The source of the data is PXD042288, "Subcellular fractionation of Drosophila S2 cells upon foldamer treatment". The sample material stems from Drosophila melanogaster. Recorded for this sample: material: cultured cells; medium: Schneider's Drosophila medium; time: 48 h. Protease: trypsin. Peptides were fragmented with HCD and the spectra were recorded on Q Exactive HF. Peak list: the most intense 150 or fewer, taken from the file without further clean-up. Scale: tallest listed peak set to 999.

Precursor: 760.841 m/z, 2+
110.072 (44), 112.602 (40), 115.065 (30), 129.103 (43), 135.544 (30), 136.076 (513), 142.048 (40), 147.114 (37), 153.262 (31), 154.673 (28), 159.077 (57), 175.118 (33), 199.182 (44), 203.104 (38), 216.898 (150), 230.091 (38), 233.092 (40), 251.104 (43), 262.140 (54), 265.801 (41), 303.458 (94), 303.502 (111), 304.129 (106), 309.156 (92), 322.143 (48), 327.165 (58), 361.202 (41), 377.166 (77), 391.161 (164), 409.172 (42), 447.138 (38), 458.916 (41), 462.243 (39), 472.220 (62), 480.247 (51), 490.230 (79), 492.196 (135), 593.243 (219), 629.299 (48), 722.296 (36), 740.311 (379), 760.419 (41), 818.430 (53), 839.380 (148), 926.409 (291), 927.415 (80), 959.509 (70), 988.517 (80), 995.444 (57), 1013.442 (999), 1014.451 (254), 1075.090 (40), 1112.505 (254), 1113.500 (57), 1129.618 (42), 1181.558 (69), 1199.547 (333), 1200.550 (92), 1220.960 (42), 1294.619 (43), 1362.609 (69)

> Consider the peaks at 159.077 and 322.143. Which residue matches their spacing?
The two peaks differ by 163.066; this matches tyrosine (Y), residue mass 163.063.

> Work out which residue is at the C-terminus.
Lysine (K).

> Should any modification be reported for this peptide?
Nope.

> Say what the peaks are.
| m/z | ion |
|---|---|
| 147.114 | y1 +K |
| 262.140 | y2 +D |
| 377.166 | y3 +D |
| 492.196 | y4 +D |
| 593.243 | y5 +T |
| 740.311 | y6 +F |
| 839.380 | y7 +V |
| 926.409 | y8 +S |
| 1013.442 | y9 +S |
| 1112.505 | y10 +V |
| 1199.547 | y11 +S |
| 1362.609 | y12 +Y |
| 159.077 | b2 +GT |
| 322.143 | b3 +Y |
| 409.172 | b4 +S |
| 129.103 | y1-H2O |
| 722.296 | y6-H2O |
| 304.129 | b3-H2O |
| 391.161 | b4-H2O |
| 490.230 | b5-H2O |
| 233.092 | internal YS-H2O |
| 251.104 | internal YS |
| 447.138 | internal TDDD |
| 136.076 | Imm-Y |
| 927.415 | y8 isotope |
| 1014.451 | y9 isotope |
| 1113.500 | y10 isotope |
| 1200.550 | y11 isotope |

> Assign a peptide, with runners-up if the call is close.
GTYSVSSVFTDDDK
P(correct): 99%

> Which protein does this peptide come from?
Rho GDP-dissociation inhibitor 3 (RhoGDI, Q9VW59), residues 171 to 184.

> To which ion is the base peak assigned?
Assignment for m/z 1013.442: y9, i.e. the last 9 residues (SSVFTDDDK), charge 1+.

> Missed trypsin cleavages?
There are none.